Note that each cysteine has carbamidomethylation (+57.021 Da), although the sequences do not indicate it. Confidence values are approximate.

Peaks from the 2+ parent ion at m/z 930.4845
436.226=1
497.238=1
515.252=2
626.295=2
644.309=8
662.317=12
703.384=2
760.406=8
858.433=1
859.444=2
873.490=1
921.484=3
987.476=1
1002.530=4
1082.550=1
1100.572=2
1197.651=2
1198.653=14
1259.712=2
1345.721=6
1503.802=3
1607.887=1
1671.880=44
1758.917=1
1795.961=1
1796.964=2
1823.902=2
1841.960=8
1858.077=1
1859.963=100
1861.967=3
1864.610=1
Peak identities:
y4 436.226
y7 703.384
y8 760.406
y9 873.490
y10 1002.530
y12 1198.653
y13 1345.721
y15 1503.802
y17 1671.880
y18 1758.917
b6 515.252
b7 662.317
b9 858.433
b10 987.476
b11 1100.572
y17-CH4SO 1607.887
b6-H2O 497.238
b7-H2O 644.309
b11-H2O 1082.550
parent-H2O++ 921.484
parent 1859.963
Plausible peptides:
* TSPAGTFPVELGPAVAAM(ox)K [0.98]
Modified residues: oxidation on M18
Mass error: +2.5 ppm
Matched intensity: 89%
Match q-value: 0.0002
Cleavage: one end was not made by the enzyme
Order not shown by the fragments: P3-A4, G5-T6, P8-V9, P13-V15, A16-K19

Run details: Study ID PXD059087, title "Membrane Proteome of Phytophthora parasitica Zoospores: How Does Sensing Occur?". The analysed material came from Phytophthora nicotianae. Sample conditions: material: zoospore flagella membrane fraction; time: zoospore stage; medium: V8 liquid medium, then 2% water agar for 7 days, zoospores released in water; extract: membrane-enriched (Mem-PER), SDS-PAGE gel band in-gel tryptic digest. Digested with trypsin. Which instrument? timsTOF Pro.